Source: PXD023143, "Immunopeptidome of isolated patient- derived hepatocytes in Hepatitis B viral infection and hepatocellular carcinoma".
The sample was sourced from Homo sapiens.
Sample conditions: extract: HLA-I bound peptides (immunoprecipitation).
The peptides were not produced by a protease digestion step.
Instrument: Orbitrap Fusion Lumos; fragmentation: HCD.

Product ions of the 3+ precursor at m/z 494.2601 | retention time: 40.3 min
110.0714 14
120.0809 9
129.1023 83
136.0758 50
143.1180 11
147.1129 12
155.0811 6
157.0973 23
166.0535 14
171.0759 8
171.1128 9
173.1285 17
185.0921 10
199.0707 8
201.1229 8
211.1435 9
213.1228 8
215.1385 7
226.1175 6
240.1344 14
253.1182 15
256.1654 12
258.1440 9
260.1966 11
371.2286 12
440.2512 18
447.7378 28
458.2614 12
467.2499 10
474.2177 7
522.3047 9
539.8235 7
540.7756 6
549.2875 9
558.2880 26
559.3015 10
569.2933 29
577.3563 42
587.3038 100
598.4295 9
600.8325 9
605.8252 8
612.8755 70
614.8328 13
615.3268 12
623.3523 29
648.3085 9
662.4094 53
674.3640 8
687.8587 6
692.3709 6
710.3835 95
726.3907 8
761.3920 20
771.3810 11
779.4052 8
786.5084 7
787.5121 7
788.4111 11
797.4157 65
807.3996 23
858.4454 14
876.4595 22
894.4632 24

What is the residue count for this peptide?
The peptide has 13 residues.

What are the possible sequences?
{"KELSEPSSTRIYA": "99%"}

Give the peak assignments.
imm Y 136.0758; PS-CO internal 157.0973; LS-CO internal 173.1285; PS internal 185.0921; LS internal 201.1229; b2-H2O+ 240.1344; y2+ 253.1182; b2+ 258.1440; b3+ 371.2286; b4-H2O+ 440.2512; y8++ 447.7378; b4+ 458.2614; y4+ 522.3047; b10-H2O++ 549.2875; b10++ 558.2880; b5-H2O+ 569.2933; b5+ 587.3038; b11-H2O++ 605.8252; b11++ 614.8328; y5+ 623.3523; y6-H2O+ 692.3709; y6+ 710.3835; b7+ 771.3810; y7-H2O+ 779.4052; y7+ 797.4157; y8-H2O+ 876.4595; y8+ 894.4632

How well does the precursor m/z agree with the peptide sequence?
Theoretical m/z = 494.2596, thus error = +1.0 ppm.

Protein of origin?
Carbamoyl-phosphate synthase [ammonia], mitochondrial (CPS1, P31327), residues 841 to 853.

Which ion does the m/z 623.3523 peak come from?
The ion y5+ gives the peak at m/z 623.3523; it corresponds to the last 5 residues (TRIYA), charge 1+.

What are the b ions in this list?
b2, b3, b4, b5, b7, b10 and b11.